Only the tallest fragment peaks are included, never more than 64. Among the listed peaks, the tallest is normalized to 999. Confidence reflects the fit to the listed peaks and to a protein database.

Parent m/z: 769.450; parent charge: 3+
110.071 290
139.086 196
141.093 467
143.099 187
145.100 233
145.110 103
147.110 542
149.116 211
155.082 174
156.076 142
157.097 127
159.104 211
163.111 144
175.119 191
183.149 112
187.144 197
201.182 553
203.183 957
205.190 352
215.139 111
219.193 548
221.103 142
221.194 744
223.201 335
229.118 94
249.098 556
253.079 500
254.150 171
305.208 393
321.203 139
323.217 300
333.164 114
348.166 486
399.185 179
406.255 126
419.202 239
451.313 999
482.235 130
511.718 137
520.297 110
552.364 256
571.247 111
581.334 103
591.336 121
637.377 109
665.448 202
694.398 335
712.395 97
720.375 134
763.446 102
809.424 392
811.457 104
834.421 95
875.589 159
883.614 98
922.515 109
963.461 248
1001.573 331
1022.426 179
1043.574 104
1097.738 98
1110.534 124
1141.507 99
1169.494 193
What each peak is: 305.208 = intact tag | 406.255 = b1 | 451.313 = y1 | 520.297 = b2 | 591.336 = b3 | 720.375 = b4 | 763.446 = prec-H2O+++ | 834.421 = b5 | 883.614 = y2 | 963.461 = b6 | 1097.738 = y4 | 1110.534 = b7
What it could be:
#1 (itraq8)-TNAENEFVTIK(itraq8)K(itraq8)	0.90
Modified residues: an iTRAQ 8-plex tag on the N-terminus, an iTRAQ 8-plex tag on K11 and an iTRAQ 8-plex tag on K12; Monoisotopic mass: 2305.3410 Da; Source protein: Keratin, type II cytoskeletal 1 (KRT1, P04264); Protein's organism: Homo sapiens; Measured neutral mass: 2305.328 Da; Residues the ladder does not order: T9-I10

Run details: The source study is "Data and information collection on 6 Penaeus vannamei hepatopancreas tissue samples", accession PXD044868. Material from Penaeus vannamei was analysed. Experimental condition: material: hepatopancreas; treatment: white spot syndrome virus infection; time: 12 h post infection. Cleaved with trypsin. Measurements were performed with Q Exactive HF as the instrument.